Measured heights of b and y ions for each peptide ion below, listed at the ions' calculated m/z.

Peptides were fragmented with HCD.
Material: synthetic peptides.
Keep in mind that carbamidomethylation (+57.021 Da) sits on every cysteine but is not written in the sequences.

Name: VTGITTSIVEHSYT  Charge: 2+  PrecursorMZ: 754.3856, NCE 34
120.066|0.18 y1
201.123|1.00 b2
258.145|0.80 b3
283.129|0.05 y2
370.161|0.09 y3
371.229|0.11 b4
472.277|0.11 b5
507.220|0.89 y4
573.324|0.20 b6
613.325|0.09 b12^2+
636.262|0.39 y5
654.328|0.05 y12^2+
735.331|0.32 y6
848.415|0.18 y7
935.447|0.32 y8
1036.495|0.27 y9
1137.542|0.52 y10
1307.648|0.23 y12
1408.695|0.07 y13

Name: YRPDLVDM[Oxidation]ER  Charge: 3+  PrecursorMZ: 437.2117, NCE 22
175.119|0.03 y1
266.629|0.05 b4^2+
283.616|0.08 y4^2+
304.162|0.04 y2
320.172|0.03 b2
323.171|0.09 b5^2+
333.150|0.11 y5^2+
372.706|0.09 b6^2+
430.219|0.01 b7^2+
451.197|0.12 y3
495.732|0.02 y8^2+
532.251|0.29 b4
566.224|0.96 y4
645.336|1.00 b5
665.292|0.14 y5
744.404|0.07 b6

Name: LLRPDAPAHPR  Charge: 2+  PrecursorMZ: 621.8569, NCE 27
175.119|0.09 y1
227.175|0.05 b2
272.172|0.14 y2
383.277|0.36 b3
430.722|0.04 y8^2+
508.773|0.04 y9^2+
577.320|0.07 y5
595.356|0.88 b5
648.358|1.00 y6
666.393|0.05 b6
834.483|0.05 b8
860.437|0.49 y8
971.542|0.20 b9

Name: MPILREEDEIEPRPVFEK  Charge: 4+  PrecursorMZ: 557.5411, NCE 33
147.113|0.23 y1
229.101|0.02 b2
276.155|0.05 y2
342.185|0.04 b3
423.224|0.03 y3
436.753|0.52 y7^2+
492.745|0.03 b8^2+
501.274|0.04 y8^2+
557.816|0.35 y9^2+
619.345|0.05 y5
622.338|0.08 y10^2+
629.327|0.26 y15^3+
651.336|0.02 b16^3+
667.021|0.36 y16^3+
679.851|0.02 y11^2+
694.351|0.04 b17^3+
699.372|1.00 y17^3+
740.412|0.02 b6
853.433|0.09 b14^2+
872.499|0.11 y7
943.486|0.02 y15^2+
976.501|0.12 b16^2+
984.482|0.08 b8
1000.028|0.01 y16^2+
1001.541|0.03 y8
1113.525|0.03 b9
1226.609|0.02 b10

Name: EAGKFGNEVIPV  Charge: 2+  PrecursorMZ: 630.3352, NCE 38
215.139|1.00 y2
328.223|0.02 y3
386.203|0.02 b4
533.272|0.03 b5
704.336|0.02 b7
833.379|0.05 b8
932.447|0.02 b9

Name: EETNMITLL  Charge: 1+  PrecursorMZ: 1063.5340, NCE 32
245.186|0.08 y2
259.092|0.20 b2
346.234|0.02 y3
360.140|0.16 b3
474.183|0.38 b4
605.224|1.00 b5
718.308|0.21 b6
819.355|0.12 b7
932.439|0.04 b8

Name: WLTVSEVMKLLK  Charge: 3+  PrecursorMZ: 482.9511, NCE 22
147.113|0.02 y1
300.171|0.14 b2
366.246|0.02 y6^2+
401.218|0.02 b3
474.283|0.08 y8^2+
523.818|0.09 y9^2+
574.341|1.00 y10^2+
630.883|0.31 y11^2+
632.416|0.03 y5
731.485|0.02 y6
947.559|0.06 y8

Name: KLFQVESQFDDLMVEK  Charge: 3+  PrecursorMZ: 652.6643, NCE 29
147.113|0.24 y1
242.186|0.10 b2
259.160|0.04 b4^2+
276.155|0.20 y2
308.694|0.04 b5^2+
373.216|0.09 b6^2+
375.224|0.28 y3
389.255|0.08 b3
416.732|0.09 b7^2+
498.739|0.08 y8^2+
506.264|0.36 y4
517.313|0.35 b4
616.382|0.58 b5
619.348|0.29 y5
669.322|0.05 b11^2+
734.375|0.47 y6
745.424|0.44 b6
832.456|0.17 b7
849.402|1.00 y7
960.515|0.43 b8
996.471|0.93 y8
1124.529|0.06 y9
1211.561|0.09 y10
1337.637|0.04 b11
1340.604|0.04 y11

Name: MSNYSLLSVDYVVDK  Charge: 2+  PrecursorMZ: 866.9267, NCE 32
147.113|0.18 y1
219.080|0.20 b2
262.140|0.43 y2
333.123|0.55 b3
361.208|0.55 y3
460.277|0.31 y4
496.186|0.15 b4
583.218|0.08 b5
623.340|0.39 y5
696.302|0.07 b6
738.367|0.37 y6
809.386|0.06 b7
837.435|0.25 y7
924.467|1.00 y8
1037.551|0.84 y9
1110.514|0.02 b10
1150.635|0.41 y10
1237.667|0.76 y11
1400.731|0.18 y12
1514.774|0.04 y13
1601.806|0.04 y14

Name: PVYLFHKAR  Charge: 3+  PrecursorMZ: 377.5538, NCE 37
175.119|0.65 y1
197.128|0.35 b2
246.156|0.40 y2
256.159|0.80 y4^2+
329.693|0.29 y5^2+
360.192|0.27 b3
374.251|0.93 y3
386.235|0.09 y6^2+
467.767|0.04 y7^2+
473.276|0.04 b4
511.310|0.89 y4
658.378|1.00 y5
771.462|0.48 y6
934.526|0.11 y7

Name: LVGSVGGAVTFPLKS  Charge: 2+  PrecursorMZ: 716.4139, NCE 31
213.160|0.57 b2
234.145|0.19 y2
270.181|0.19 b3
347.229|0.04 y3
357.213|0.24 b4
444.282|0.74 y4
456.282|0.05 b5
538.311|0.04 y11^2+
591.350|0.19 y5
692.398|0.18 y6
791.466|0.14 y7
862.503|0.08 y8
919.525|0.20 y9
976.546|1.00 y10
1075.615|0.24 y11
1162.647|0.13 y12
1219.668|0.95 y13